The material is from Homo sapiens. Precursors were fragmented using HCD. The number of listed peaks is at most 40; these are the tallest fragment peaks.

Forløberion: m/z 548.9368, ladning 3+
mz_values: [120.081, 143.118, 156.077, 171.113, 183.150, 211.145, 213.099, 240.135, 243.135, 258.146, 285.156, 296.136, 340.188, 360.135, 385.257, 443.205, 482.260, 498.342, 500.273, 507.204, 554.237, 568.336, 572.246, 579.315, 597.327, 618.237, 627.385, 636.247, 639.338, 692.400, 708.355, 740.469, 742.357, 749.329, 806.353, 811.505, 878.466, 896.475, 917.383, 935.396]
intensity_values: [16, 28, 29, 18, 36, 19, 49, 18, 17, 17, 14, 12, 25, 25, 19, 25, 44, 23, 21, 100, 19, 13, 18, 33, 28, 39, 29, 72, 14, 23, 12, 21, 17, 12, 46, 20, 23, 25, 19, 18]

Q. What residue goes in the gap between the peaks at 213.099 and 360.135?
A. The step is 147.036; methionine (M) with oxidation has residue mass 147.035 and matches it.

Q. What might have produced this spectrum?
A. EKEIPIEGLEFM(ox)GH
Assignment confidence: confident

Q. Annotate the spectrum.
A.
120.08  imm F
143.12  internal-GL-CO
156.08  y1
171.11  internal-GL
183.15  internal-IP-CO
211.15  internal-IP
213.10  y2
240.14  b2-H2O
243.14  internal-EI
258.15  b2
296.14  y3-CH4SO
340.19  internal-EIP
360.14  y3
443.21  y4-CH4SO
482.26  b4-H2O
500.27  b4
507.20  y4
572.25  y5-CH4SO
579.32  b5-H2O
597.33  b5
618.24  y5-H2O
636.25  y5
639.34  internal-PIEGLE
692.40  b6-H2O
742.36  y7-CH4SO
749.33  y6
806.35  y7
878.47  b8-H2O
896.48  b8
917.38  y8-H2O
935.40  y8

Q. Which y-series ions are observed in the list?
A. y1, y2, y3, y4, y5, y6, y7 and y8.

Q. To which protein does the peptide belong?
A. TP53-regulated inhibitor of apoptosis 1 (TRIAP1, O43715), residues 54 to 67.

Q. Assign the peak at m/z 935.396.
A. m/z 935.396 represents y8, namely the last 8 residues (EGLEFMGH), charge 1+.